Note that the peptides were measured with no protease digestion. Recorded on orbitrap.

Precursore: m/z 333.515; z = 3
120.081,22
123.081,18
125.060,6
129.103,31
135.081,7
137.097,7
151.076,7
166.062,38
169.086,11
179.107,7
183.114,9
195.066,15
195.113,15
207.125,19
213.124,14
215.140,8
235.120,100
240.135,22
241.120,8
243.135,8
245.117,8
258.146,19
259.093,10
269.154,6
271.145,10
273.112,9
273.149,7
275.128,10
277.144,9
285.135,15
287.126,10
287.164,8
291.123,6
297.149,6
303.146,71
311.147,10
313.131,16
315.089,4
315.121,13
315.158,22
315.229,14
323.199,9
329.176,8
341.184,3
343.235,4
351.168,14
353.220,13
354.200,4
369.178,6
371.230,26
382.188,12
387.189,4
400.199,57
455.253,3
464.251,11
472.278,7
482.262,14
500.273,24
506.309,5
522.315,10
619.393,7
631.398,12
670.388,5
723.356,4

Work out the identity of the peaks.
303.146,y2
400.199,y3
371.230,b3
500.273,b4
120.081,imm(F)
240.135,b2-H2O
258.146,b2
285.135,y2-H2O
482.262,b4-H2O
353.220,b3-H2O
382.188,y3-H2O
241.120,b2-NH3
472.278,a4
354.200,b3-NH3
343.235,a3

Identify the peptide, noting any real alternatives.
KELEVPHF
Certainty: 0.99